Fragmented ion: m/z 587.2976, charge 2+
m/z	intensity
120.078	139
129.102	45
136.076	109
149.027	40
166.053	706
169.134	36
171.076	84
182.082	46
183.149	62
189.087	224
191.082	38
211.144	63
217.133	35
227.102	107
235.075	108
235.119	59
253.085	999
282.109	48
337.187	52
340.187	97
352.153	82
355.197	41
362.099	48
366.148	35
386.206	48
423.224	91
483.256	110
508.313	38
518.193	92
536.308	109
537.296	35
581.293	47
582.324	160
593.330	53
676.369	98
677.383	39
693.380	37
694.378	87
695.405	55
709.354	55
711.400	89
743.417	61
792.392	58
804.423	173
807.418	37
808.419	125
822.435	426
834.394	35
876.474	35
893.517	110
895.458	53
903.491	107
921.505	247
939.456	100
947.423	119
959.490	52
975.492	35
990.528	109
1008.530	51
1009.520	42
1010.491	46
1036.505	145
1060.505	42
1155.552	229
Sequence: LPEPVGTQVSM[Oxidation]
Match confidence: 0.99
Modified residues: oxidation on M11; Monoisotopic mass: 1172.5747 Da; Precursor mass error: +5.0 ppm; Share of listed intensity explained: 64%; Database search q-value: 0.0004; Source protein: Cip1-interacting zinc finger protein (CIZ1, Q9ULV3); Location: 505-515; Protein's organism: Homo sapiens; Measured neutral mass: 1172.581 Da
Fragment ions: {"y1 +M[Oxidation]": 166.053, "y2 +S": 253.085, "y3 +V": 352.153, "y10": 1060.505, "b2 +LP": 211.144, "b3 +E": 340.187, "b5 +PV": 536.308, "b6 +G": 593.330, "b7 +T": 694.378, "b8 +Q": 822.435, "b9 +V": 921.505, "b10 +S": 1008.530, "y2-CH4SO": 189.087, "y2-H2O": 235.075, "b7-H2O": 676.369, "b8-H2O": 804.423, "b9-H2O": 903.491, "b10-H2O": 990.528, "a2": 183.149, "a5": 508.313, "int. PE": 227.102, "int. PVGT": 355.197, "int. VGTQ": 386.206, "int. PEPV": 423.224, "int. PVGTQ": 483.256, "int. PEPVGT": 581.293, "int. PVGTQV": 582.324}

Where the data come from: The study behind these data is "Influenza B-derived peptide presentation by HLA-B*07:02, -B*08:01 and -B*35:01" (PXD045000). The sample material stems from Homo sapiens. Sample conditions: strain: C1R.B*35:01; material: B-lymphoblastoid cells; genotype: transfected with HLA-B*35:01; treatment: uninfected; extract: HLA class I peptides immunopurified with W6/32 antibody; fraction: pool 6. Digestion protocol: none (no protease). Spectra from Q Exactive.